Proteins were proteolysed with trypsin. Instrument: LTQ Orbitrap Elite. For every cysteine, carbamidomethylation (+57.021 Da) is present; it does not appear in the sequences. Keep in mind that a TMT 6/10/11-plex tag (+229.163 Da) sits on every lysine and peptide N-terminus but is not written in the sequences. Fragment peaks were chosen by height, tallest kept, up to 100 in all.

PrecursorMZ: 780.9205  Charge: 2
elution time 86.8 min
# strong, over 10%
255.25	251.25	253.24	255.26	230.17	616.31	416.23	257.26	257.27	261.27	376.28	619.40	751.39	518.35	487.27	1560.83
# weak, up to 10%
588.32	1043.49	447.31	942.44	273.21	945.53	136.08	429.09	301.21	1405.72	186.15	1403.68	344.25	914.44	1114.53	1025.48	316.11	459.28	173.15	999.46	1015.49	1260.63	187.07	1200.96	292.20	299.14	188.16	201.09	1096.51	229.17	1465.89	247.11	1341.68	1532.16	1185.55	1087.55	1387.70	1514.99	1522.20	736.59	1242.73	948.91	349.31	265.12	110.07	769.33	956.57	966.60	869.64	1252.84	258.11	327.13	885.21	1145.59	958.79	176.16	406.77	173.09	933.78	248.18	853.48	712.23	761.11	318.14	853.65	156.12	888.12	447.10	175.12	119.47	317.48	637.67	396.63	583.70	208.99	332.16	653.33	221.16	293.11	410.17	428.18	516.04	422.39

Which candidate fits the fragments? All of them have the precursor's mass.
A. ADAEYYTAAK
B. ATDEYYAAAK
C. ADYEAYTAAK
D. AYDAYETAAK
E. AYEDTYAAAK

Candidate A, ADAEYYTAAK.

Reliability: 0.99
Peak identities: 230.17 tag ion, 616.31 b(4), 416.23 b(2), 376.28 y(1), 619.40 y(4), 518.35 y(3), 487.27 b(3), 1560.83 prec, 588.32 a(4), 1043.49 b(7), 447.31 y(2), 942.44 b(6), 273.21 a(1), 945.53 y(6), 136.08 imm. Y, 301.21 b(1), 914.44 a(6), 1114.53 b(8), 1025.48 b(7)-H2O, 316.11 internal DAE, 459.28 a(3), 1260.63 y(9), 1096.51 b(8)-H2O, 1185.55 b(9), 1145.59 y(8), 410.17 internal YYT-H2O, 428.18 internal YYT